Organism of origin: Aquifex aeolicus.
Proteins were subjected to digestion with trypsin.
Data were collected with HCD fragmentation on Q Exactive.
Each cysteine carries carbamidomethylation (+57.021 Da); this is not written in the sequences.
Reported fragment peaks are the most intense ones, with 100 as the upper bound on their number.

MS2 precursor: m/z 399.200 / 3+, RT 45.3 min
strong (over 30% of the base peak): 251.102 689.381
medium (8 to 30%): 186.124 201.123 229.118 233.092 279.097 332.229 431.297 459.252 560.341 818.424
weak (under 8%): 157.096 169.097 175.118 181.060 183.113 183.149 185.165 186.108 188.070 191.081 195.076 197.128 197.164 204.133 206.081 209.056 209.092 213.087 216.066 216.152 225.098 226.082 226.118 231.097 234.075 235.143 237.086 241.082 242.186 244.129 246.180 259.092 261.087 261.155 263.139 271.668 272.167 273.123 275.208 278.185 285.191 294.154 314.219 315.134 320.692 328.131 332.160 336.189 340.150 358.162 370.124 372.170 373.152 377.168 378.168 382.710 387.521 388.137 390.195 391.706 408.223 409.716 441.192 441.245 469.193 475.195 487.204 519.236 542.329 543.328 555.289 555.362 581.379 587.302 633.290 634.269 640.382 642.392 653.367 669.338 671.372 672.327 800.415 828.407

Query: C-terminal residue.
Lysine (K)

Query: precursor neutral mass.
Neutral mass = 3 × (m/z − 1.00728) = 1194.578 Da.

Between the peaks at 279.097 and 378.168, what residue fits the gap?
Observed 99.071, residue mass 99.068, matched to valine (V).

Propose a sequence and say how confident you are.
DYVEEEVGKK (99%)

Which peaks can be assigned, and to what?
y2 275.208
y3 332.229
y4 431.297
y4²⁺ 216.152
y5 560.341
y6 689.381
y7 818.424
y7²⁺ 409.716
y8²⁺ 459.252
b2 279.097
b3 378.168
y3-H2O 314.219
y5-H2O 542.329
y5-H2O²⁺ 271.668
y6-H2O 671.372
y6-H2O²⁺ 336.189
y7-H2O 800.415
b2-H2O 261.087
a2 251.102
internal VG 157.096
internal GK 186.124
internal VE-CO 201.123
internal VE 229.118
internal EE-CO 231.097
internal YV-CO 235.143
internal EE-H2O 241.082
internal EE 259.092
internal YV 263.139
internal VGK 285.191
internal VEE-H2O 340.150
internal VEE 358.162
internal EEE-H2O 370.124
internal EEE 388.137
internal VEEE 487.204

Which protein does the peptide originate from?
Trigger factor (tig, O67358), residues 93 to 102.

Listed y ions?
y2, y3, y4, y5, y6, y7 and y8.

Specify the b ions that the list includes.
b2 and b3.

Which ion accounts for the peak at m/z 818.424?
The peak at m/z 818.424 belongs to y7, i.e. the last 7 residues (EEEVGKK), charge 1+.